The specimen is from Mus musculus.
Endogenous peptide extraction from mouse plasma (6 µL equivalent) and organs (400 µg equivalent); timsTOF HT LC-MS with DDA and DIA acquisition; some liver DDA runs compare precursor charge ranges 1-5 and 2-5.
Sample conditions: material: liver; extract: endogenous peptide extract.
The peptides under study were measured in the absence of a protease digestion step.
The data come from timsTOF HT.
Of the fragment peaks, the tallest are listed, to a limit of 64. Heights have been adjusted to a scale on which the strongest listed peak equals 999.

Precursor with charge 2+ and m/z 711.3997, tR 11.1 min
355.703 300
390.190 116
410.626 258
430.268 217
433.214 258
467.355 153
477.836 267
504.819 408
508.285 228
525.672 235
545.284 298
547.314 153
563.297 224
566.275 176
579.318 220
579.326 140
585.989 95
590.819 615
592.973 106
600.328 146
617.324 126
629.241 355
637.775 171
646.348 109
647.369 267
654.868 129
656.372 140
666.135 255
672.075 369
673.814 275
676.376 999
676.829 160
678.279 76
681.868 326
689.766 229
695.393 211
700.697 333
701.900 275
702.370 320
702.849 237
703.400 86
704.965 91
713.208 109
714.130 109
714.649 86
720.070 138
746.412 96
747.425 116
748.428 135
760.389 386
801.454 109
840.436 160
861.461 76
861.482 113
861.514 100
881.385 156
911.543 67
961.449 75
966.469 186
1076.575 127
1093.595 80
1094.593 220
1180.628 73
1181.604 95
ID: IKSTMGKPQRLY, 98%
Molecular formula: C63H108N18O17S; Bond coverage: 7 of 11; Organism: Mus musculus; Precursor neutral mass: 1420.785 Da; Order not fixed by the main ion series: G6-K7, Q9-Y12
Peak assignments:
| m/z | ion |
|---|---|
| 579.326 | y4 |
| 676.376 | y5 +P |
| 861.482 | y7 +GK |
| 1093.595 | y9 +TM |
| 1180.628 | y10 +S |
| 590.819 | y10^2+ |
| 654.868 | y11^2+ +K |
| 430.268 | b4 |
| 746.412 | b7 +MGK |
| 1076.575 | y9-17 |
| 646.348 | y11-17^2+ |
| 600.328 | b6-18 |